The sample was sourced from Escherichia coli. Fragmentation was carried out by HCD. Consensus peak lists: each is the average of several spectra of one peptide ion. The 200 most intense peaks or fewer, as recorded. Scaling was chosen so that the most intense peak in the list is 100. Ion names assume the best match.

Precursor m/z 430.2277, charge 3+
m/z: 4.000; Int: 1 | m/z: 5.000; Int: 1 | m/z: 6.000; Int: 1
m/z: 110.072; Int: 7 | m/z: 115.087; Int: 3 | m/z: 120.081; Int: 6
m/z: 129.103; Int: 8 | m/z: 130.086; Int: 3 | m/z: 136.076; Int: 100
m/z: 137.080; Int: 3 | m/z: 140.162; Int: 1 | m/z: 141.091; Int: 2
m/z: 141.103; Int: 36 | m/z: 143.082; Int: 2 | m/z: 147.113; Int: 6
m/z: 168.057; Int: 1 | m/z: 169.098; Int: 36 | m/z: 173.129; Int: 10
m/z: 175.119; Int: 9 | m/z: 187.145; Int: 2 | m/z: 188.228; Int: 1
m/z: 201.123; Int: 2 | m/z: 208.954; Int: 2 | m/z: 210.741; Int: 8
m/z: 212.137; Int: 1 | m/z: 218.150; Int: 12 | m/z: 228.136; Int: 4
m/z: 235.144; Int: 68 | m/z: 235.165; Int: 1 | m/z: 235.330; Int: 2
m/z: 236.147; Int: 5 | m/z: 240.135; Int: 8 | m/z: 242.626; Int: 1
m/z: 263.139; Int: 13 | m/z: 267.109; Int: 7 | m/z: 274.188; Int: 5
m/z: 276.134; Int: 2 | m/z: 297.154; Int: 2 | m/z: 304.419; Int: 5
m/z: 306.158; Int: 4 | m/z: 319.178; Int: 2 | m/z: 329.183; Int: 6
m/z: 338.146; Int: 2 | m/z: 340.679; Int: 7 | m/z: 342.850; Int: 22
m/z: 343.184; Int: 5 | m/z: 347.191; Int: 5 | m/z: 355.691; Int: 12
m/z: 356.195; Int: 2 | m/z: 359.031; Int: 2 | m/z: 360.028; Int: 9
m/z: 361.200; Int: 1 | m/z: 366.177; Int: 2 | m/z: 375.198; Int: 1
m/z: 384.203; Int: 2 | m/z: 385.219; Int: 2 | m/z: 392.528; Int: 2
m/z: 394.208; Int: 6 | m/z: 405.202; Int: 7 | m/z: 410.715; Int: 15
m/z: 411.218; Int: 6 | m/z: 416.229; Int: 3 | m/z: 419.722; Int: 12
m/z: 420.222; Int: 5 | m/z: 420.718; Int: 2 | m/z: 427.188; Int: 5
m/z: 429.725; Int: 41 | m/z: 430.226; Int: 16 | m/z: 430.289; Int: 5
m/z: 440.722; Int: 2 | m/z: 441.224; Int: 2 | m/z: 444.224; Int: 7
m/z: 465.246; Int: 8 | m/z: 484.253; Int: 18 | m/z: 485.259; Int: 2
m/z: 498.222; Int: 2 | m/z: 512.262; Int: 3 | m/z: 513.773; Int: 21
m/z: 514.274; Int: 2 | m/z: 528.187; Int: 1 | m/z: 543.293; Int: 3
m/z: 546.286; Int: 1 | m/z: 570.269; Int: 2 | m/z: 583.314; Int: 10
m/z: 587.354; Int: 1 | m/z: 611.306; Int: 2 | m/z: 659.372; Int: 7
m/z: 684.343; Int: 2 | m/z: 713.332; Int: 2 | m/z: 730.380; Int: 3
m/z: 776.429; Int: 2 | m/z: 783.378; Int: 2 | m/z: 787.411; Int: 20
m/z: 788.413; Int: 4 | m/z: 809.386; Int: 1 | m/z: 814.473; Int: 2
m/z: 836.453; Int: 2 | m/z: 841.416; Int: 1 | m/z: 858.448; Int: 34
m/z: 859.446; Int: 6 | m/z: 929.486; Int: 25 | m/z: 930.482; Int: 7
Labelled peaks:
147.113 y1 +K
218.150 y2 +A
347.191 y3 +E
484.253 y4 +H
242.626 y4²⁺
583.314 y5 +V
730.380 y6 +F
787.411 y7 +G
394.208 y7²⁺
858.448 y8 +A
929.486 y9 +A
465.246 y9²⁺
513.773 y10²⁺ +P
342.850 y10³⁺
263.139 b2 +VY
129.103 y1-H2O
130.086 y1-NH3
201.123 y2-NH3
329.183 y3-H2O
841.416 y8-NH3
420.718 y8-H2O²⁺
235.144 a2
430.226 precursor³⁺
115.087 internal-AA-CO
141.103 internal-PA-CO
143.082 internal-AA
169.098 internal-PA
240.135 internal-PAA
267.109 internal-HE
276.134 internal-AGF
297.154 internal-PAAG
338.146 internal-HEA
366.177 internal-VHE
375.198 internal-AGFV
384.203 internal-FVH
441.224 internal-GFVH
444.224 internal-PAAGF
543.293 internal-PAAGFV
110.072 immonium H
120.081 immonium F
136.076 immonium Y
137.080 immonium Y+i
236.147 a2+i
343.184 y10³⁺+i
485.259 y4+i
514.274 y10²⁺+i
788.413 y7+i
859.446 y8+i
930.482 y9+i
Possible sequences:
1) VYPAAGFVHEAK - 0.99
Modifications: none | Theoretical neutral mass: 1287.6612 Da | Share of listed intensity explained: 71% | Bond coverage: 10 of 11 | Organism: Escherichia coli